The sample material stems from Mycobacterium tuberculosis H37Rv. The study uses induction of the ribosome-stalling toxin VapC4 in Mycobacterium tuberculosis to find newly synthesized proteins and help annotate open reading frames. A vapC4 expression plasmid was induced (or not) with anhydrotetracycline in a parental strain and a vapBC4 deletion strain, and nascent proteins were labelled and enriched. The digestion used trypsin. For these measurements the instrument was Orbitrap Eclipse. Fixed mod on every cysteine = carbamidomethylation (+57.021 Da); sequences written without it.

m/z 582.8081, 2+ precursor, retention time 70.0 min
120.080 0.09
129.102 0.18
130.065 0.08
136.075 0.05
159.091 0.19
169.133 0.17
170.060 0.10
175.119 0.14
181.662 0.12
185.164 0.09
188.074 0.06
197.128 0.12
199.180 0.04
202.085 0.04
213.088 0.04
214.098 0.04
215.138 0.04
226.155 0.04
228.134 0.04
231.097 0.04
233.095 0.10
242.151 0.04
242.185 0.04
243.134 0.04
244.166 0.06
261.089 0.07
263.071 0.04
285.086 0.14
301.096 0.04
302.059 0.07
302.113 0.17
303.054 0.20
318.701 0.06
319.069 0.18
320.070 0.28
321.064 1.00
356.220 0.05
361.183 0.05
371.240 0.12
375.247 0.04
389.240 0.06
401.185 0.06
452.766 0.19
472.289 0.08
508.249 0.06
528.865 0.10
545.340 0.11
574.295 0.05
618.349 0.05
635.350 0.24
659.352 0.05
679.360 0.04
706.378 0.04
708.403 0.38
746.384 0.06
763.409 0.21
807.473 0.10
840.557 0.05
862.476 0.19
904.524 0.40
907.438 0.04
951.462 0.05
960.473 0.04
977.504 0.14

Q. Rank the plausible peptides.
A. MEPVYGTVIR [almost certain]

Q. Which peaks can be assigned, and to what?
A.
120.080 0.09 [unknown]
129.102 0.18 [unknown]
130.065 0.08 [unknown]
136.075 0.05 [Y immonium]
159.091 0.19 [unknown]
169.133 0.17 [unknown]
170.060 0.10 [unknown]
175.119 0.14 [y1]
181.662 0.12 [unknown]
185.164 0.09 [unknown]
188.074 0.06 [unknown]
197.128 0.12 [unknown]
199.180 0.04 [unknown]
202.085 0.04 [unknown]
213.088 0.04 [unknown]
214.098 0.04 [unknown]
215.138 0.04 [unknown]
226.155 0.04 [unknown]
228.134 0.04 [unknown]
231.097 0.04 [unknown]
233.095 0.10 [a2]
242.151 0.04 [unknown]
242.185 0.04 [unknown]
243.134 0.04 [unknown]
244.166 0.06 [unknown]
261.089 0.07 [b2]
263.071 0.04 [unknown]
285.086 0.14 [unknown]
301.096 0.04 [unknown]
302.059 0.07 [unknown]
302.113 0.17 [unknown]
303.054 0.20 [unknown]
318.701 0.06 [unknown]
319.069 0.18 [unknown]
320.070 0.28 [unknown]
321.064 1.00 [unknown]
356.220 0.05 [unknown]
361.183 0.05 [unknown]
371.240 0.12 [unknown]
375.247 0.04 [unknown]
389.240 0.06 [unknown]
401.185 0.06 [unknown]
452.766 0.19 [y8^2+]
472.289 0.08 [unknown]
508.249 0.06 [unknown]
528.865 0.10 [unknown]
545.340 0.11 [y5]
574.295 0.05 [precursor-NH3^2+]
618.349 0.05 [unknown]
635.350 0.24 [unknown]
659.352 0.05 [unknown]
679.360 0.04 [unknown]
706.378 0.04 [unknown]
708.403 0.38 [y6]
746.384 0.06 [unknown]
763.409 0.21 [unknown]
807.473 0.10 [y7]
840.557 0.05 [unknown]
862.476 0.19 [unknown]
904.524 0.40 [y8]
907.438 0.04 [unknown]
951.462 0.05 [unknown]
960.473 0.04 [unknown]
977.504 0.14 [unknown]
Probable second peptide in the scan: WDVQYTPVR (2+), giving 302.113 b2 | 371.240 y3 | 472.289 y4 | 635.350 y5 | 763.409 y6 | 862.476 y7 | 977.504 y8